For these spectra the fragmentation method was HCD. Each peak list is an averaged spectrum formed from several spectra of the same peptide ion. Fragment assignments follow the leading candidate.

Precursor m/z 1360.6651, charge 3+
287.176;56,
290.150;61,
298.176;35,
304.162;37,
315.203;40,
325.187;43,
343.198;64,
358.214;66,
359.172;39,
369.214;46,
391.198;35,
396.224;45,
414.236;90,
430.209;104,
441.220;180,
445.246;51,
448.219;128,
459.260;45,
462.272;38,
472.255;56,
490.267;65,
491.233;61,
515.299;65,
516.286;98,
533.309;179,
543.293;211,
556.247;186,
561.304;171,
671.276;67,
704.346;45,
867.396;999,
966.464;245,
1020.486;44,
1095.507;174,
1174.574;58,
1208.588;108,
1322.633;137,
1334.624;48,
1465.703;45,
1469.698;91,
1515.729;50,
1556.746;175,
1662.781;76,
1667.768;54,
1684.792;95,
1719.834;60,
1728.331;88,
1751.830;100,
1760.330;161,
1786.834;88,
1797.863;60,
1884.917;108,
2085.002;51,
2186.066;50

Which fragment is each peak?
y7 (867.396) | y8 (966.464) | b6-H2O (543.293) | y4 (556.247) | y3 (441.220) | a6 (533.309) | y13 (1556.746) | y9 (1095.507) | b6 (561.304) | y30++ (1760.330) | y11 (1322.633) | b5 (448.219) | y10 (1208.588) | y16 (1884.917) | b5-H2O (430.209) | y30-NH3++ (1751.830) | y14 (1684.792) | y12 (1469.698) | y30-CH4SO++ (1728.331) | y5 (671.276) | int(ATGL) (343.198) | b3 (290.150) | int(PVFM[Oxidation]) (491.233) | y15 (1797.863) | y14-NH3 (1667.768) | y19 (2186.066) | int(TGLP) (369.214) | y25++ (1465.703) | int(PVFM[Oxidation]VN) (704.346) | y2 (304.162) | b4 (391.198)

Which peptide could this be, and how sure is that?
AFATGLPVFM[Oxidation]VNTNTWQTSLSLQSFNLEVPVDDHER (near certain)

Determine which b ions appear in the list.
b3, b4, b5 and b6.

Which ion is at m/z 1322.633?
What appears at m/z 1322.633 is y11, namely the last 11 residues (NLEVPVDDHER), charge 1+.

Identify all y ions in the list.
y2, y3, y4, y5, y7, y8, y9, y10, y11, y12, y13, y14, y15, y16, y19, y25 and y30.

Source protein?
Phosphate acetyltransferase (pta, P0A9M8), residues 322 to 357.